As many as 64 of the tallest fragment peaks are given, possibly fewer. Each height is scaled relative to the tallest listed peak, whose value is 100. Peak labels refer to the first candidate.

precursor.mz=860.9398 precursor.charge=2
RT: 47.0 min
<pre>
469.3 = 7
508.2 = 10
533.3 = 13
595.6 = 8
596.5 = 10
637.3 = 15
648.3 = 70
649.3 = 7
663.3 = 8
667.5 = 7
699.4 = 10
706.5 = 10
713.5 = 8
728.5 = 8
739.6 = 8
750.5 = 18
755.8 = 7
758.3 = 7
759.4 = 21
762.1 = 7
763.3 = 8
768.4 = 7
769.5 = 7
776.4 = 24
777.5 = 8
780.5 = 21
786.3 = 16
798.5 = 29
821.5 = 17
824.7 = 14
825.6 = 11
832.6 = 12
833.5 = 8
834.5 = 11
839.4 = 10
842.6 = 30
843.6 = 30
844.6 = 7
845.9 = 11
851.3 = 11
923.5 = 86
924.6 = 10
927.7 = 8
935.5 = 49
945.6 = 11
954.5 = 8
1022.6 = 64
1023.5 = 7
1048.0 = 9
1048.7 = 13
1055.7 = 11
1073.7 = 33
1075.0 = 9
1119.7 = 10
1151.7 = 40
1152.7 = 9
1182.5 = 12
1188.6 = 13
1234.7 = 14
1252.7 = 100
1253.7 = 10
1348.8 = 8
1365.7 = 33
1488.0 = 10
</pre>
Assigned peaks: 533.3: y5, 648.3: y6, 776.4: y7, 923.5: y8, 1022.6: y9, 1151.7: y10, 1252.7: y11, 1365.7: y12, 768.4: y14++, 832.6: y15++, 469.3: b5, 699.4: b7, 798.5: b8, 945.6: b9, 1073.7: b10, 1188.6: b11, 758.3: y7-H2O, 780.5: b8-H2O, 927.7: b9-H2O, 1055.7: b10-H2O, 759.4: y7-NH3 or y14-H2O++, 649.3: y6 iso1, 777.5: y7 iso1, 924.6: y8 iso1, 1023.5: y9 iso1, 1152.7: y10 iso1, 1253.7: y11 iso1
Top hit: GQGLITEVFQN[Deamidated]GELSK [0.99]
Formula: C75H121N19O27 | Calculated mass: 1719.8679 Da | Precursor error: -1.7 ppm | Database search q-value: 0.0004 | Protein: Amidophosphoribosyltransferase (purF, P00497) | Position in protein: 57-72 | Organism: Bacillus subtilis | Precursor neutral mass: 1719.865 Da

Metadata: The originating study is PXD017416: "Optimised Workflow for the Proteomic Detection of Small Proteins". Sample origin: Bacillus subtilis subsp. subtilis str. 168. Proteolytic enzyme: trypsin. Fragmentation method: CID. Fragments were measured at unit resolution, so match them within 0.5 m/z.